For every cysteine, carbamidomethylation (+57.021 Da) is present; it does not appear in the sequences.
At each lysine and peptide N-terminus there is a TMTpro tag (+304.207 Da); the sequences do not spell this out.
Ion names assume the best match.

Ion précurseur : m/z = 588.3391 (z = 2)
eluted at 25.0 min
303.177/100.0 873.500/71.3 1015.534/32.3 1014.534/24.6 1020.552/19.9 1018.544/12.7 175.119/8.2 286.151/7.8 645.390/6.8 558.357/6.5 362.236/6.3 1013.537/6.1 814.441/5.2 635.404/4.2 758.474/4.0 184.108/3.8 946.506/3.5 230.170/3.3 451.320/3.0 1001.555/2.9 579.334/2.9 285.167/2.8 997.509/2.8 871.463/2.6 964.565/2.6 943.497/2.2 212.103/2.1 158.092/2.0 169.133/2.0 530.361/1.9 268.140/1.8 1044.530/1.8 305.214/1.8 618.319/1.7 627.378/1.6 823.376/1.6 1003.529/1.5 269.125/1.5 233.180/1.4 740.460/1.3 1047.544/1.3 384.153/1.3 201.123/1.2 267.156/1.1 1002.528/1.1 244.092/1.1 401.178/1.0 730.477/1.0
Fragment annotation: y1 at 175.12; y2 at 303.18; y5 at 618.32; y7 at 814.44; b1 at 362.24; b3 at 558.36; b4 at 645.39; b5 at 758.47; b6 at 873.50; b7 at 1001.56; y1-NH3 at 158.09; y2-H2O at 285.17; y2-NH3 at 286.15; y3-NH3 at 401.18; b4-H2O at 627.38; b5-H2O at 740.46; a3 at 530.36; a5 at 730.48; precursor-H2O++ at 579.33; int(SL) at 201.12; int(DQ) at 244.09; tag ion at 305.21
Best candidate: GPVSLDQR
Est. probability: 99%
Mods: only the fixed ones | Elemental formula: C44[13C]7H87N13[15N]2O16 | Theoretical neutral mass: 1174.6631 Da | Intensity explained: 63% | Cleavages seen: 6 of 7 | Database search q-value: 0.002 | Protein: Ubiquitin-like modifier-activating enzyme ATG7 (Atg7, Q9D906) | Protein positions: 160-167 | Neutral mass: 1174.664 Da | Order not shown by the fragments: P2-V3

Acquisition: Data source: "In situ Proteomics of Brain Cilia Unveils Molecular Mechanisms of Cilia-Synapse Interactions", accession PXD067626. Species of origin: Mus musculus. Conditions of this sample: extract: streptavidin-enriched biotinylated proteins; fraction: fraction 4. Peptides were generated by digestion with trypsin. Acquired with HCD fragmentation.